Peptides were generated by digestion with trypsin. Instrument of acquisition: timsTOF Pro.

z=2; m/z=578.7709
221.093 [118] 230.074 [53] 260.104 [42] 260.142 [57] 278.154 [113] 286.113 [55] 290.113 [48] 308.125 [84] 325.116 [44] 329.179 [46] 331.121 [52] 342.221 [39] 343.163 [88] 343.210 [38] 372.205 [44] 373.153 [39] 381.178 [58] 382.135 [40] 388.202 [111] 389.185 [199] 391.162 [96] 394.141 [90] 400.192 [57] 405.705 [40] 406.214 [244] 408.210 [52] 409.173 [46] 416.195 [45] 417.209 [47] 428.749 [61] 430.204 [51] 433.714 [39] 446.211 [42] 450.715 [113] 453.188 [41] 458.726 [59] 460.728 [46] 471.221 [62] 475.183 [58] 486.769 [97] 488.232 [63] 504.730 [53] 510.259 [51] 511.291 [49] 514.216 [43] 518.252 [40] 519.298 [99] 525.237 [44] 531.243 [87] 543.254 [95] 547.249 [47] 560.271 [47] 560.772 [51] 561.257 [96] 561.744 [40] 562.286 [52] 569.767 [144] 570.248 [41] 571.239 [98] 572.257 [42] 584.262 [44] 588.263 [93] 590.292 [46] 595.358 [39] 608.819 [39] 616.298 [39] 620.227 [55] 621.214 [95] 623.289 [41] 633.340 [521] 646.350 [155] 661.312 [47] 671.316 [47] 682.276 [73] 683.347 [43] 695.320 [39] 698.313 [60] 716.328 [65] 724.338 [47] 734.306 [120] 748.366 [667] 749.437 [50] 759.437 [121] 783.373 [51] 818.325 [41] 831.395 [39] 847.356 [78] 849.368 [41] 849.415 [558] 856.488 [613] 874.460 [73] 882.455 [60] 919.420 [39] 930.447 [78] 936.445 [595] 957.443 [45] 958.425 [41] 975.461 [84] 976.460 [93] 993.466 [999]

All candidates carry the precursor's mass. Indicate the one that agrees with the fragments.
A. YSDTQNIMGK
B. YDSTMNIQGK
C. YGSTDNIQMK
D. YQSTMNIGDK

C, namely YGSTDNIQMK.

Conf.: very high, 99%
Marked peaks:
ion	m/z
b2	221.093
y2-H2O	260.142
y2	278.154
b3-H2O	290.113
b3	308.125
DNI internal	343.163
a4	381.178
y3-H2O	388.202
y3-NH3	389.185
b4-H2O	391.162
y3	406.214
b4	409.173
DNIQ internal	471.221
y9-H2O(2+)	488.232
y4	519.298
precursor-H2O(2+)	569.767
precursor-NH3(2+)	570.248
b6-H2O	620.227
b6-NH3	621.214
y5	633.340
b7-NH3	734.306
y6	748.366
y7-H2O	831.395
y7	849.415
y8-NH3	919.420
y8	936.445
y9-H2O	975.461
y9-H2O 13C	976.460
y9	993.466